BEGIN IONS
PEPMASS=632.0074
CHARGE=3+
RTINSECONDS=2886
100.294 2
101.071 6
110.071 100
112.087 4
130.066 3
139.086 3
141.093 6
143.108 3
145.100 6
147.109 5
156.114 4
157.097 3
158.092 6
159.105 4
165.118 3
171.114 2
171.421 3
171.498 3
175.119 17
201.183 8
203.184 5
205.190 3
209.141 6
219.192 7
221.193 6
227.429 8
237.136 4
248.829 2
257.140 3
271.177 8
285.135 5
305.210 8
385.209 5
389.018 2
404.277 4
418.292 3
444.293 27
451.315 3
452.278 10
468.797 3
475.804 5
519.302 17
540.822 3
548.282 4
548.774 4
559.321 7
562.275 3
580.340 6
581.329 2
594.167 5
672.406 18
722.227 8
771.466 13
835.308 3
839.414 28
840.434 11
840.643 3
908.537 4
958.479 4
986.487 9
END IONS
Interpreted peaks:
| m/z | ion |
|---|---|
| 175.12 | y1 |
| 444.29 | y4 |
| 559.32 | y5 |
| 672.41 | y6 |
| 771.47 | y7 |
| 908.54 | y8 |
| 452.28 | b1 |
| 580.34 | b2 |
| 839.41 | b5 |
| 986.49 | b6 |
| 562.28 | b7(2+) |
| 158.09 | y1-NH3 |
| 271.18 | y2-NH3 |
| 157.10 | int GV |
| 209.14 | int HV-CO |
| 237.14 | int HV |
| 257.14 | int FH-CO |
| 285.14 | int FH |
| 385.21 | int VIN[Deamidated]G |
| 101.07 | imm Q |
| 110.07 | imm H |
| 112.09 | imm R-NH3 |
Match: [iTRAQ8plex]-FQSGDFHVIN[Deamidated]GVLR (0.99)
PTMs: an iTRAQ 8-plex tag on the N-terminus and deamidation on N10
Chemical formula: C79[13C]7H132N23[15N]O24
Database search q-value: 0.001
Residues whose order the peaks leave open: S3-D5, G11-L13

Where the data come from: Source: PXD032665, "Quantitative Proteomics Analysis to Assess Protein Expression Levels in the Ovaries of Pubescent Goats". The material is from Capra hircus. Sample conditions: strain: Anhui white goat; material: ovary; itraq mix: prepubertal and pubertal ovaries. The peptides result from digestion with trypsin. MS instrument: Q Exactive HF.